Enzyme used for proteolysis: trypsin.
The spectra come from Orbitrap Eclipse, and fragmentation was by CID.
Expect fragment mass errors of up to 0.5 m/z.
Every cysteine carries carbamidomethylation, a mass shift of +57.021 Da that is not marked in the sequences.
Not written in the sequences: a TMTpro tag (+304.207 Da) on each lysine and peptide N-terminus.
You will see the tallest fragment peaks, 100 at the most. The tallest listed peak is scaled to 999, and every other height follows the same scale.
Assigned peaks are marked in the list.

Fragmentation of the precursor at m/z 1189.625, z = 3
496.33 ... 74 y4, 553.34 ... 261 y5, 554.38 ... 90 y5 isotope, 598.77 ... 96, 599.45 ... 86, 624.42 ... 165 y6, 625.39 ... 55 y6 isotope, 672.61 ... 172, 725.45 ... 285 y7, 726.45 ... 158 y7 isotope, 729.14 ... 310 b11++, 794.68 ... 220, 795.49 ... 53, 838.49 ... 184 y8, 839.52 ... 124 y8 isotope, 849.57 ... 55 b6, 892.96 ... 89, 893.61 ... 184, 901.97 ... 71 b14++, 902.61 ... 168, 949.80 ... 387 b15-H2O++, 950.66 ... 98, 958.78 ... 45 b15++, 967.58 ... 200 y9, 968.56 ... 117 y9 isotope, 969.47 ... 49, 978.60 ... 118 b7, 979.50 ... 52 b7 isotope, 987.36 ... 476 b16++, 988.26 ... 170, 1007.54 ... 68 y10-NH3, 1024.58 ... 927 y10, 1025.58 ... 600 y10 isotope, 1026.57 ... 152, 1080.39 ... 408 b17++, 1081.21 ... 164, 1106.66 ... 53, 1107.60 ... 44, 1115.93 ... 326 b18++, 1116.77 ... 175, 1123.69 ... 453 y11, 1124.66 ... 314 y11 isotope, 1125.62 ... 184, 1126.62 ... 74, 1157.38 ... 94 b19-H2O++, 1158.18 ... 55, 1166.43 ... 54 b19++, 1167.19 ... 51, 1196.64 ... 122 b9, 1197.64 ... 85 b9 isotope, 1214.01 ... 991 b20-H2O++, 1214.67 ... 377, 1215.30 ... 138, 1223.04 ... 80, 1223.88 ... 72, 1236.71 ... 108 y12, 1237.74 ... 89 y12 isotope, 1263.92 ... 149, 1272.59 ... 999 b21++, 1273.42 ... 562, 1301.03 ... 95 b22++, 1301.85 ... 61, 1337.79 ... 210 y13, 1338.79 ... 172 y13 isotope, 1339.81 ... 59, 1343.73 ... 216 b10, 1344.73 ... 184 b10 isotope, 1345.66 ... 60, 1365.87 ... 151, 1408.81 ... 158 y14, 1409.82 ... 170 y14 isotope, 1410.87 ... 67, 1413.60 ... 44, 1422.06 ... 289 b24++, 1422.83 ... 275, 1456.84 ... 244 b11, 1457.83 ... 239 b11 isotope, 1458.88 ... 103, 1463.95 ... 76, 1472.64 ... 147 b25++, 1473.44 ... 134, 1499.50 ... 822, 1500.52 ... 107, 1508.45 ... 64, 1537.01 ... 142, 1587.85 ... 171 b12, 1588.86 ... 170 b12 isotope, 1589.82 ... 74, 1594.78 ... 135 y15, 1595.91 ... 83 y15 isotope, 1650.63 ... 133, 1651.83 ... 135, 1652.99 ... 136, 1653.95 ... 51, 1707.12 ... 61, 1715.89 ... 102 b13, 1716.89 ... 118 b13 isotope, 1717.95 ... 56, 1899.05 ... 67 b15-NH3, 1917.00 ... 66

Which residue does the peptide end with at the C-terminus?
Histidine, H.

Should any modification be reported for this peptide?
Modifications to report: none.

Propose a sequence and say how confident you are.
{"TATAAEEFAFLMQSLGWATLVGEITAGNLLH": 0.99}

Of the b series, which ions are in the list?
b6, b7, b9, b10, b11, b12, b13, b14, b15, b16, b17, b18, b19, b21, b22, b24 and b25.